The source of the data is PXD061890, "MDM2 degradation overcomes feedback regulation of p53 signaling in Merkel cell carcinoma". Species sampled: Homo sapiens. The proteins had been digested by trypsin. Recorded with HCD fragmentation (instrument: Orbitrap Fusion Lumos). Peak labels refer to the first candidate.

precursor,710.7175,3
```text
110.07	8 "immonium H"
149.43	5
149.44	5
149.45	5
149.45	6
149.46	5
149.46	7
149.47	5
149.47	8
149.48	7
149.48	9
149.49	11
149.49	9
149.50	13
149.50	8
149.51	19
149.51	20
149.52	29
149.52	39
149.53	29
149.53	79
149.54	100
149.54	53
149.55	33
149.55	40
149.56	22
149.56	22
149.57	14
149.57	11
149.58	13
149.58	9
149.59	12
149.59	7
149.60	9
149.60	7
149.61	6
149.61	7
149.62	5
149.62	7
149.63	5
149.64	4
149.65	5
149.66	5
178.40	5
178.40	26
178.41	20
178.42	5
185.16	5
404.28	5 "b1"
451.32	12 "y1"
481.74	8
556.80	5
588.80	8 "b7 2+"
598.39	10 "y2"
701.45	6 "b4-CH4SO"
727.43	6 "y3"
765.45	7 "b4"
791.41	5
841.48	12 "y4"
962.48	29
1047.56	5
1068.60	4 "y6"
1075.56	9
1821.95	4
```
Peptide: [TMTpro]-VM[Oxidation]ITHC[Carbamidomethyl]NLNEFK[TMTpro]
Assignment confidence: 90%
PTMs: a TMTpro tag on the N-terminus, oxidation on M2, carbamidomethylation on C6 and a TMTpro tag on K12
Molecular formula: C81[13C]14H154N20[15N]4O26S2
Calculated mass: 2129.1259 Da
Matched intensity: 9%
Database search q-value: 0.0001
Protein match: N-acetylgalactosaminyltransferase 7 (GALNT7, Q86SF2)
Location: 595-606